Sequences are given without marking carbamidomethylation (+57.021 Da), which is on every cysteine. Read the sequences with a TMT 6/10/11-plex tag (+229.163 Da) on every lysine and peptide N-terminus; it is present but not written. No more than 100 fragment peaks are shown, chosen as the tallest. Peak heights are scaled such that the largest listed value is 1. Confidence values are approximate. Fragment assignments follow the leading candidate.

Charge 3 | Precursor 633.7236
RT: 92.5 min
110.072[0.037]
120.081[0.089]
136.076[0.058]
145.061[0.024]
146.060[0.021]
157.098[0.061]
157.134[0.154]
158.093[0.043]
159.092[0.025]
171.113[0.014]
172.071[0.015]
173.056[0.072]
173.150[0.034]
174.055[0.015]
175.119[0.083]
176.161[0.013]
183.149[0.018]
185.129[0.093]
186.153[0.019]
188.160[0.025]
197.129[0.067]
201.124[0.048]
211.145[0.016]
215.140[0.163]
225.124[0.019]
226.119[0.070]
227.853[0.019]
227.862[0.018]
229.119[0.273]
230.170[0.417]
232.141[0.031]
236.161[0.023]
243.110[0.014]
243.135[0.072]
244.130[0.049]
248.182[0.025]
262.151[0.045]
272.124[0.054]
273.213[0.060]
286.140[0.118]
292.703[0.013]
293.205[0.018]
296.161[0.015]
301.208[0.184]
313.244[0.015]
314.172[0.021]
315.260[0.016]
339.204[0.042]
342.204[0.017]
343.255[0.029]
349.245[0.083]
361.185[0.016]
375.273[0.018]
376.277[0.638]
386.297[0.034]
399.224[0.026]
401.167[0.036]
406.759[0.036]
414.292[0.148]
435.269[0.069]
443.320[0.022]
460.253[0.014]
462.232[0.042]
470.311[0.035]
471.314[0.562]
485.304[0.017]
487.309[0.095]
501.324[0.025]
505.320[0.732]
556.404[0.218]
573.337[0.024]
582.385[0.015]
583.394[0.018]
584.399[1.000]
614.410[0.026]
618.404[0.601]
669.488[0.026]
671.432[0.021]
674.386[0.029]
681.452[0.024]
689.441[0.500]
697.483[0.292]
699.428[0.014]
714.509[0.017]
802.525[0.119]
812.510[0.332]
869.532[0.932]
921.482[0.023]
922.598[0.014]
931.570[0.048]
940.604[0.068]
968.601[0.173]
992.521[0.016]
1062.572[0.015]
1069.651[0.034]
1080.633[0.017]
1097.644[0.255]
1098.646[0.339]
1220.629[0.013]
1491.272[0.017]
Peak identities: 584.399 -> b4, 869.532 -> b7, 505.320 -> y2, 376.277 -> y1, 618.404 -> y3, 471.314 -> b3, 689.441 -> y4, 230.170 -> cleaved tag, 1098.646 -> b9 13C, 812.510 -> b6, 697.483 -> b5, 229.119 -> internal ID, 1097.644 -> b9, 556.404 -> a4, 301.208 -> b1, 968.601 -> b8, 215.140 -> internal EI-CO, 157.134 -> internal IA-CO, 414.292 -> b2, 802.525 -> y5, 286.140 -> internal IDG, 487.309 -> y2-H2O, 185.129 -> internal IA, 243.135 -> internal EI, 173.056 -> internal DG, 940.604 -> a8, 157.098 -> internal GV, 273.213 -> a1, 272.124 -> internal DGV, 201.124 -> internal ID-CO, 931.570 -> y6, 401.167 -> internal DGVE, 386.297 -> a2, 1069.651 -> y8-H2O, 669.488 -> a5, 399.224 -> internal GIID, 145.061 -> internal DG-CO, 443.320 -> a3, 671.432 -> y4-H2O, 314.172 -> internal EIA, 225.124 -> internal EI-H2O, 342.204 -> internal IID, 296.161 -> internal EIA-H2O, 171.113 -> internal IG
Potential peptides:
1. AIGIIDGVEIALEK (almost certain, 99%)
PTMs: only the fixed ones | Chemical formula: C81[13C]8H153N17[15N]2O25 | Calculated mass: 1898.1494 Da | Cleavages seen: 13 of 13 | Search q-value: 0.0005 | Protein: FK506-binding protein 59 (Fkbp59, Q9VL78) | Residues: 179-192

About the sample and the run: The sample derives from Drosophila melanogaster. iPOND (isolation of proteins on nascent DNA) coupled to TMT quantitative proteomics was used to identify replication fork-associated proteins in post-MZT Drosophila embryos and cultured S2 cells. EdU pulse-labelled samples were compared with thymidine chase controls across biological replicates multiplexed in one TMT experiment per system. Sample conditions: extract: iPOND streptavidin pull-down of EdU-labelled nascent chromatin; multiplexed conditions: EdU pulse and thymidine chase replicates. Peptides were generated by digestion with trypsin. MS/MS fragmentation: HCD.